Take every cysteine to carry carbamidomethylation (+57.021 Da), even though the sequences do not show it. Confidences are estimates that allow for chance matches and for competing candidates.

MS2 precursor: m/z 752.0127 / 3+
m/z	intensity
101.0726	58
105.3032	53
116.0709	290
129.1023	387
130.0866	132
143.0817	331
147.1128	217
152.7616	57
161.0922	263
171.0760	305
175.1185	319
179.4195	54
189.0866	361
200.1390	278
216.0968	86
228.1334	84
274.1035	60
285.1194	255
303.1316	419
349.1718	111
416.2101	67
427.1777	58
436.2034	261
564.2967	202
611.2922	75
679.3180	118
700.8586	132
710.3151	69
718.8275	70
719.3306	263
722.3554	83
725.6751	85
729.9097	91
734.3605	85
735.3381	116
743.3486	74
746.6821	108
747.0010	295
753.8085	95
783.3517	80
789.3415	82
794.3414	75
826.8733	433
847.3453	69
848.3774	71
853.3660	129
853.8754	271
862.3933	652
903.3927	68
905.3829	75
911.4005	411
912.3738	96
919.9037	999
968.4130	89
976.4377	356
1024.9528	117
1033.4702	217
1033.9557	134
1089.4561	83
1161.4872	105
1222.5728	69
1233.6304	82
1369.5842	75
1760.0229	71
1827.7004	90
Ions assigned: y1+ (147.1128) | y3+ (349.1718) | y4+ (436.2034) | y5+ (564.2967) | y6+ (679.3180) | y7+ (794.3414) | y11++ (611.2922) | y13++ (718.8275) | y14++ (783.3517) | y15++ (826.8733) | y16++ (862.3933) | y17++ (919.9037) | y18++ (976.4377) | y19++ (1033.4702) | b2+ (189.0866) | b3+ (303.1316) | b4+ (416.2101) | y1-H2O+ (129.1023) | y1-NH3+ (130.0866) | y8-NH3+ (905.3829) | y13-NH3++ (710.3151) | y16-NH3++ (853.8754) | y17-NH3++ (911.4005) | y19-NH3++ (1024.9528) | b2-H2O+ (171.0760) | b3-H2O+ (285.1194) | a2+ (161.0922) | internal NL-CO (200.1390) | internal TN (216.0968) | internal NL (228.1334) | internal DAS (274.1035)
Top candidate: STNLDASENTGNKQDDKSSDK
Certainty: 99%
Runners-up: none close
Mods: none | Elemental formula: C87H144N28O42 | Calculated mass: 2252.9993 Da | Matched intensity: 65% | Backbone bonds with an ion: 14 of 20 | Source protein: Protein ELYS (AHCTF1, Q8WYP5) | Position in protein: 1908-1928 | Species: Homo sapiens | Precursor neutral mass: 2253.016 Da

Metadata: The sample material stems from Homo sapiens. Sample conditions: material: cell line; strain: IOSE397. The proteins had been digested by trypsin. Fragmentation was carried out by HCD.